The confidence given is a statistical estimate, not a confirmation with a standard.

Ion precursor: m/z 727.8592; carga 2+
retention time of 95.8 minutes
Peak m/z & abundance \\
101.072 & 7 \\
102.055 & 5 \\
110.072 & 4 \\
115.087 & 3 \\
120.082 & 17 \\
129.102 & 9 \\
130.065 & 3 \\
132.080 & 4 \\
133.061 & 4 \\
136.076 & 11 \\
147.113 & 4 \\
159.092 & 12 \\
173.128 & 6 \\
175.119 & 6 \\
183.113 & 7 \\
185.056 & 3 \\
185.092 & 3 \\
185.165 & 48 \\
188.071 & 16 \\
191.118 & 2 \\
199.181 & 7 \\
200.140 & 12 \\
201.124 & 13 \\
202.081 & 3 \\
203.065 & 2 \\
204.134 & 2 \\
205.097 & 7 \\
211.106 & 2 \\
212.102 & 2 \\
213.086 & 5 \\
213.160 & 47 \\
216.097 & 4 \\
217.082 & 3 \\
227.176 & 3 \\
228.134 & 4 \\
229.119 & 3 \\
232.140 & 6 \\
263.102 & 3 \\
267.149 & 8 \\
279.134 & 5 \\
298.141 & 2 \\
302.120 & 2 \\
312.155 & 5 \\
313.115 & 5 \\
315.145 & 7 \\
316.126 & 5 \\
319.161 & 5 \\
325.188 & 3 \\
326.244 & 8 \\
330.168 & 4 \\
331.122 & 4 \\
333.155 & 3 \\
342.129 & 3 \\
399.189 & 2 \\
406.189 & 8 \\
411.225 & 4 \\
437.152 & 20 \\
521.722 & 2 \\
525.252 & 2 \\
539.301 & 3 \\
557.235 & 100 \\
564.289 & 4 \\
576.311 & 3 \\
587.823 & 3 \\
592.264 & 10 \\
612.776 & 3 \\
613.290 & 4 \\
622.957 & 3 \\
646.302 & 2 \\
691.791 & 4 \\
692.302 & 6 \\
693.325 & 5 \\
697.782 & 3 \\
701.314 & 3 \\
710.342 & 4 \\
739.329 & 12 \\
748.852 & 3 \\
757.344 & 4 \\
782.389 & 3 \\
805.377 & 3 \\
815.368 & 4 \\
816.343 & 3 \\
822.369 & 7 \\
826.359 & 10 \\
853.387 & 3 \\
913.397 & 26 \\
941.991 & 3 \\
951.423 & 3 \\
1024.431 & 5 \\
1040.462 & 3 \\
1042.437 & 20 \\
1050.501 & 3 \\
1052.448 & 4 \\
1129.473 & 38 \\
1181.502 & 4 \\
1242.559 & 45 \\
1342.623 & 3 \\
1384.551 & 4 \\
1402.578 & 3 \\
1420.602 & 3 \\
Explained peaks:
175.12 → y1
232.14 → y2
406.19 → y3
592.26 → y4
739.33 → y5
826.36 → y6
913.40 → y7
1042.44 → y8
521.72 → y8^2
1129.47 → y9
1242.56 → y10
213.16 → b2
326.24 → b3
1024.43 → y8-H2O
612.78 → y10-H2O^2
185.17 → a2
173.13 → int(LS-CO)
183.11 → int(LS-H2O)
201.12 → int(LS)
217.08 → int(SE)
312.16 → int(LSE-H2O)
330.17 → int(LSE)
102.06 → imm E
120.08 → imm F
159.09 → imm W
Sequence: IVLSESSFWC[+71.0371]GR
Chance of being right: 90%
Mods: propionamide on C10 | Error: +1.0 ppm | Intensity explained: 47% | Bond coverage: 10 of 11 | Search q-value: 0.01 | From protein: RNA polymerase-associated protein CTR9 (CTR9, P89105) | Residues: 335-346 | Organism: Saccharomyces cerevisiae | Residues the ladder does not order: I1-V2

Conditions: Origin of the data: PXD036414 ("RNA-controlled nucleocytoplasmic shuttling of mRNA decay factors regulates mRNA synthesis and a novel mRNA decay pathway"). Sample: Saccharomyces cerevisiae. Sample conditions: treatment: anti-FLAG pull-down (bait Xrn1-FLAG); extract: SDS-PAGE in-gel tryptic digest. Protease used: trypsin. Instrument = Q Exactive; fragmentation = HCD.